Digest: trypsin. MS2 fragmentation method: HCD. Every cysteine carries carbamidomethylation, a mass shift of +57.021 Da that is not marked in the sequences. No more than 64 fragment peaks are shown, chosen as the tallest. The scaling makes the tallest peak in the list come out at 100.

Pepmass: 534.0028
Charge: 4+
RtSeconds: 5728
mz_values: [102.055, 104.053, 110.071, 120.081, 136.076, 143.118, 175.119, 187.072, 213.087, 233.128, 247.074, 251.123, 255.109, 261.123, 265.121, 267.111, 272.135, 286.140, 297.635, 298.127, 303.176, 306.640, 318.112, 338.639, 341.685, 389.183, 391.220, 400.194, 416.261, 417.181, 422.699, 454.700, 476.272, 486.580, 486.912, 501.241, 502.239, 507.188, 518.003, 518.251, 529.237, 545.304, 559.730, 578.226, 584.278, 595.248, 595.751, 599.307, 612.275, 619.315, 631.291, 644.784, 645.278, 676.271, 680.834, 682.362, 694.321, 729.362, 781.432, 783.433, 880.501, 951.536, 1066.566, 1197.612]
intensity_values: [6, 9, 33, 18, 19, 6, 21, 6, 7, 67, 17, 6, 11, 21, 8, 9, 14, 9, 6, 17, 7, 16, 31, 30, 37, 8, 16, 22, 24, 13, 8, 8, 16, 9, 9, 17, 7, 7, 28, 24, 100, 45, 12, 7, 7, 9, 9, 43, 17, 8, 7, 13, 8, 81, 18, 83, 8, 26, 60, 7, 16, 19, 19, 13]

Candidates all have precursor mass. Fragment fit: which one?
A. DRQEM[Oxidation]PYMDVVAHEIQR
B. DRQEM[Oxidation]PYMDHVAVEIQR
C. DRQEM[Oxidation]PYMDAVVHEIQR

C
b and y ions that find a matching peak: 20 for A, 18 for B and 23 for C.

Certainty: confident
Assignments:
* 102.055 = imm. E
* 104.053 = imm. M
* 110.071 = imm. H
* 136.076 = imm. Y
* 175.119 = y1
* 187.072 = int. DA
* 233.128 = int. PY-CO
* 247.074 = int. MD
* 255.109 = b2-NH3
* 261.123 = int. PY
* 265.121 = b4 2+
* 267.111 = int. HE
* 272.135 = b2
* 286.140 = int. DAV
* 303.176 = y2
* 318.112 = int. MDA
* 338.639 = b5 2+
* 341.685 = y5 2+
* 391.220 = y6 2+
* 400.194 = b3
* 416.261 = y3
* 417.181 = int. MDAV
* 476.272 = y8 2+
* 486.580 = y12 3+
* 486.912 = y12 3+ isotope
* 501.241 = a4
* 507.188 = int. PYMD
* 518.003 = precursor-CH4SO 4+
* 518.251 = precursor-CH4SO 4+ isotope
* 529.237 = b4
* 545.304 = y4
* 578.226 = int. PYMDA
* 599.307 = y10 2+
* 612.275 = b5-CH4SO
* 676.271 = b5
* 680.834 = y11 2+
* 682.362 = y5
* 729.362 = y12 2+
* 781.432 = y6
* 880.501 = y7
* 951.536 = y8
* 1066.566 = y9
* 1197.612 = y10